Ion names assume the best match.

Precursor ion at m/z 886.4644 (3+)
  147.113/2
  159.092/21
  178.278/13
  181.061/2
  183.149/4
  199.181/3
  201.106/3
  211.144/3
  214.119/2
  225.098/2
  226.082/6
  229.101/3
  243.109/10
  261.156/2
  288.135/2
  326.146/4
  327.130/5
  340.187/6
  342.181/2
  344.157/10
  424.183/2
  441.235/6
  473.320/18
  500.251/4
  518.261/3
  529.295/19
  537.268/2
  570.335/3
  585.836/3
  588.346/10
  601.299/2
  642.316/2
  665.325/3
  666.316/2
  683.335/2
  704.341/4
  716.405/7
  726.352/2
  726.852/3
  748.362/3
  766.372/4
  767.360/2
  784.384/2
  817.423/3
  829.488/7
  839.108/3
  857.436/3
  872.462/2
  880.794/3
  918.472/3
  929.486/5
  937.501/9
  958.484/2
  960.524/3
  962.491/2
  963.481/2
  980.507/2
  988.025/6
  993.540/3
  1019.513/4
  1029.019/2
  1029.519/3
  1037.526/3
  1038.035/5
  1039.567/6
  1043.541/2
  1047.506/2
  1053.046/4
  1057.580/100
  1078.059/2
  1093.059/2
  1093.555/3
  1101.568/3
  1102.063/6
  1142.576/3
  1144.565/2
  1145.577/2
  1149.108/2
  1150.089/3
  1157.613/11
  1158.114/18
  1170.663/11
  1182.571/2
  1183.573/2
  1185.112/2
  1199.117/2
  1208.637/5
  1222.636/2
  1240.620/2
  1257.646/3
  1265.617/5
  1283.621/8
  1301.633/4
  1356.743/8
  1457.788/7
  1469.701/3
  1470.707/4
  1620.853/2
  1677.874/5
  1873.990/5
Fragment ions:
y9	1057.580
imm W	159.092
y9^2	529.295
y20^2 iso1	1158.114
y4	473.320
y20^2	1157.613
y10	1170.663
b2	243.109
b3	344.157
y5	588.346
y16^2	937.501
y11	1356.743
b12-H2O	1283.621
y6	716.405
y12	1457.788
y7	829.488
b2-NH3	226.082
y17^2	988.025
internal TPLE	441.235
internal PLE	340.187
b3-NH3	327.130
y14	1677.874
y16	1873.990
b7-H2O	766.372
b3-H2O	326.146
b10-H2O	1019.513
b12	1301.633
b13-H2O iso1	1470.707
internal PL-CO	183.149
internal PVGYTW	704.341
internal PM	229.101
b6-H2O	665.325
y8	960.524
precursor-NH3^3	880.794
b13-H2O	1469.701
internal PL	211.144
y10^2	585.836
internal PVGYT	518.261
b10	1037.526
internal PM-CO	201.106
b7	784.384
b9-NH3	963.481
b9-H2O	962.491
b2-H2O	225.098
internal TW	288.135
b7-NH3	767.360
y13	1620.853
b5-NH3	537.268
y1	147.113
b4-NH3	424.183
b6-NH3	666.316
b11-NH3	1183.573
y18-H2O^2	1043.541
y20-NH3^2	1149.108
b11-H2O	1182.571
b6	683.335
b9	980.507
Top hit: QNTPLETPVGYTWIPMLQN(+0.98)GRLK (prob. 98%)
Formula: C120H189N31O35S | Theoretical neutral mass: 2656.3683 Da | Mass error: +1.2 ppm | Explained intensity: 75% | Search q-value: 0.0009 | Neutral mass: 2656.371 Da | Order not shown by the fragments: Q1-N2, P4-E6, P8-V9, G20-L22

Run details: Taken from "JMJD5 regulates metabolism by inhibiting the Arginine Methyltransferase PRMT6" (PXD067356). The study covers Homo sapiens and Mus musculus. Sample details: genotype: JMJD5 wild type. The digest was prepared with trypsin. These are HCD spectra acquired on Orbitrap Fusion Lumos.